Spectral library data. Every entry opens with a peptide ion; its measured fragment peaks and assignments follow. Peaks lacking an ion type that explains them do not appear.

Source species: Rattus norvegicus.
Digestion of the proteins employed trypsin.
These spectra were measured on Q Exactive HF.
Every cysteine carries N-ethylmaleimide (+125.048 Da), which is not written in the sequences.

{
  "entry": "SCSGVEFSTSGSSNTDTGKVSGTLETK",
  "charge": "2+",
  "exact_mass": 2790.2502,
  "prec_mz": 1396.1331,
  "peakList": {"1120.616": [1000, "y11"],"735.386": [985, "y7"],"1681.814": [719, "y17"],"1956.942": [676, "y20"],"1768.852": [629, "y18"],"1869.908": [589, "y19"],"1387.123": [452, "p-H2O^2"],"1537.762": [440, "y15"],"2103.986": [428, "y21"],"1052.996": [400, "y21^2+i"],"648.357": [395, "y6"],"1019.568": [367, "y10"],"248.159": [367, "y2"],"442.138": [349, "b4-H2O"],"834.457": [300, "y8"],"359.191": [295, "y3-H2O"],"2233.061": [286, "y22"],"670.247": [261, "b6-H2O"],"1052.492": [257, "y21^2"],"688.260": [255, "b6"],"1117.021": [253, "y22^2"],"377.202": [248, "y3"],"559.217": [245, "b5"],"490.285": [242, "y4"],"1450.708": [226, "y14"],"1336.695": [205, "y13"],"316.094": [204, "b2"],"460.146": [191, "b4"],"817.311": [187, "b7-H2O"],"835.323": [180, "b7"],"1624.788": [180, "y16"],"1235.626": [172, "y12"],"1238.570": [169, "y25^2"],"978.954": [169, "y20^2"],"1751.830": [166, "y18-NH3"]}
}
ID confidence: firm, 99%

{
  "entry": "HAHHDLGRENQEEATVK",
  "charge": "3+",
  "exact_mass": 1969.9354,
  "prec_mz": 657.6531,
  "peakList": {"209.103": [1000, "b2"],"328.151": [584, "b3-H2O"],"147.113": [563, "y1"],"813.391": [538, "y14^2"],"881.920": [410, "y15^2"],"181.109": [374, "a2"],"854.892": [354, "b15-H2O^2+i"],"854.388": [291, "b15-H2O^2"],"777.350": [288, "b13^2"],"687.357": [235, "y12^2"],"863.894": [210, "b15^2+i"],"812.863": [205, "b14^2"],"744.868": [183, "y13^2"],"246.182": [173, "y2"],"863.394": [169, "b15^2"],"418.266": [159, "y4"],"750.339": [137, "b7-H2O"]}
}
ID confidence: firm, 99%